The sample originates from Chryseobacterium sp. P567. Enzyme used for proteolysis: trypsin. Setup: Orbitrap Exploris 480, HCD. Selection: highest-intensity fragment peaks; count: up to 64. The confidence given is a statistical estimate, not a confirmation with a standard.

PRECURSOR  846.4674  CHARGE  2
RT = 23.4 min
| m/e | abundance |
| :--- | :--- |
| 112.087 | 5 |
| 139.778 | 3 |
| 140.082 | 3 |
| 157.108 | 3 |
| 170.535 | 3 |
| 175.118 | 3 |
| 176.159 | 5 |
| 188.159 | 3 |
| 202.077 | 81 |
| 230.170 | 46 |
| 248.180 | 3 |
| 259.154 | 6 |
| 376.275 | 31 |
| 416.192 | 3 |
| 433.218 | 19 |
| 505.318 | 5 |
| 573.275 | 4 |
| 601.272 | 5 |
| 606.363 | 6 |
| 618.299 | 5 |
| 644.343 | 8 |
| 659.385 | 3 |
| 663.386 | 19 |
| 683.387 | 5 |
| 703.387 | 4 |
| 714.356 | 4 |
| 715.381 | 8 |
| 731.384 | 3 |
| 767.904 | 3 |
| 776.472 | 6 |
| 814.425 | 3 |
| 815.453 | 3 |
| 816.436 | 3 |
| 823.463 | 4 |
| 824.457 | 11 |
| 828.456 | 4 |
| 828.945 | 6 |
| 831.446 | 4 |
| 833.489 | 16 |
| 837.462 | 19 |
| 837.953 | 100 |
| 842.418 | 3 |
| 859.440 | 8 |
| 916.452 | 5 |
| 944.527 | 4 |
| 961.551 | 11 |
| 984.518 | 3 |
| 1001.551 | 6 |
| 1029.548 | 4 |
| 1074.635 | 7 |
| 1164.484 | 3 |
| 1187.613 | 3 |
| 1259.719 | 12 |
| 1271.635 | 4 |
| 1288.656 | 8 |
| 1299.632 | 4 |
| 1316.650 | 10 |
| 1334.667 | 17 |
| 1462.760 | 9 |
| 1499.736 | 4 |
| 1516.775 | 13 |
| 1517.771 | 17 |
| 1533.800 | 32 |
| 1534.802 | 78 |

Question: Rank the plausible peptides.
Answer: RFEGQLQGLGTEK(tmt)
Est. probability: 99%

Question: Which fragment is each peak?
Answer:
- 112.087: immonium R-NH3
- 230.170: cleaved tag
- 376.275: y1+
- 416.192: b3-NH3+
- 433.218: b3+
- 505.318: y2+
- 601.272: b5-NH3+
- 606.363: y3+
- 618.299: b5+
- 663.386: y4+
- 703.387: a6+
- 714.356: b6-NH3+
- 731.384: b6+
- 776.472: y5+
- 831.446: a7+
- 833.489: y6+
- 837.462: p-H2O++
- 837.953: p-NH3++
- 842.418: b7-NH3+
- 859.440: b7+
- 944.527: y7-NH3+
- 961.551: y7+
- 1001.551: a9+
- 1029.548: b9+
- 1074.635: y8+
- 1187.613: b11+
- 1259.719: y10+
- 1288.656: a12+
- 1299.632: b12-NH3+
- 1316.650: b12+